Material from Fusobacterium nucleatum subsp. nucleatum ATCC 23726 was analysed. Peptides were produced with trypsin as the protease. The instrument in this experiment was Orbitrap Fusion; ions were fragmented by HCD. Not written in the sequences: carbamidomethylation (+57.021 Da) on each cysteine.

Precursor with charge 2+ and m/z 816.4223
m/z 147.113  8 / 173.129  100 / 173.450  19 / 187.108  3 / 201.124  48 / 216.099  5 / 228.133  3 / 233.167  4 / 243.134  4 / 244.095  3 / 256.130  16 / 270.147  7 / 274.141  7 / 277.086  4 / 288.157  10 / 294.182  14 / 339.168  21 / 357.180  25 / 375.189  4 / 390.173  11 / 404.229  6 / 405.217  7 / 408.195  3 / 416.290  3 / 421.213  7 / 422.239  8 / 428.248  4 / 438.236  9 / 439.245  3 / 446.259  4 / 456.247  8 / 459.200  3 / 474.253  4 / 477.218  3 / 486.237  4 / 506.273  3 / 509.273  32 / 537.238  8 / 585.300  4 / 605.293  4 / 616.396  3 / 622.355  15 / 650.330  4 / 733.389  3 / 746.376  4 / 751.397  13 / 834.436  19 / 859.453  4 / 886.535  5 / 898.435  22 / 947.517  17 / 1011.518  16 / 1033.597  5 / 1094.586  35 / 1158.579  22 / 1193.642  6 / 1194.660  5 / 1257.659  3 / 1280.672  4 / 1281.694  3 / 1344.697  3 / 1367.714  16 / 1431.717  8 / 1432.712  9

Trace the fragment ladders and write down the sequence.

Precursor: m/z 816.4223; charge: 2+; neutral mass: 1630.830 Da.

y series | from C-terminus | start H2O + H+ (19.018):
y1 147.113: +128.095 = K
y2 294.182: +147.069 = F
y3 422.239: +128.057 = Q
y4 509.273: +87.034 = S
y5 622.355: +113.082 = L/I
y6 751.397: +129.042 = E
y7 898.435: +147.038 = M(+15.99)
y8 1011.518: +113.083 = L/I
y9 1158.579: +147.061 = F
y10 1257.659: +99.080 = V
y11 1344.697: +87.038 = S
y12 1431.717: +87.020 = S
Last y ion to whole peptide (MH+): 200.12 = a gap that may be L/I + S, or T + V (this step gives no order)

b ladder from the N-terminus, baseline proton = 1.007:
b2 201.124: +200.117 = a gap that may be L/I + S, or T + V (this step gives no order)
b3 288.157: +87.033 = S
b4 375.189: +87.032 = S
b5 474.253: +99.064 = V

What the steps support is <200.117>SSVFLM(+15.99)ELSQFK; they leave the rest open. Mass does not tell L from I, so L stands for either.

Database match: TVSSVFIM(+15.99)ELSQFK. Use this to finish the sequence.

The gap of 200.117 is TV, calculated 200.116.
The peptide's calculated mass is 1630.828 Da.

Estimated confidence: 0.99
Explained peaks: y1 = 147.113, a2 = 173.129, int. VS = 187.108, b2 = 201.124, int. SQ = 216.099, int. EL = 243.134, int. VSS-18 = 256.130, b3-18 = 270.147, int. VSS = 274.141, int. M(+15.99)E = 277.086, b3 = 288.157, y2 = 294.182, b4-18 = 357.180, b4 = 375.189, int. IM(+15.99)E = 390.173, y3-18 = 404.229, y3-17 = 405.217, int. FIM(+15.99) = 408.195, y3 = 422.239, a5 = 446.259, b5-18 = 456.247, b5 = 474.253, y8^2 = 506.273, y4 = 509.273, int. FIM(+15.99)E = 537.238, y5 = 622.355, y6-18 = 733.389, y6 = 751.397, y7-64 = 834.436, y7 = 898.435, y8-64 = 947.517, y8 = 1011.518, y9-64 = 1094.586, y9 = 1158.579, y10 = 1257.659, y11 = 1344.697, y12-64 = 1367.714, y12 = 1431.717, y12 isotope = 1432.712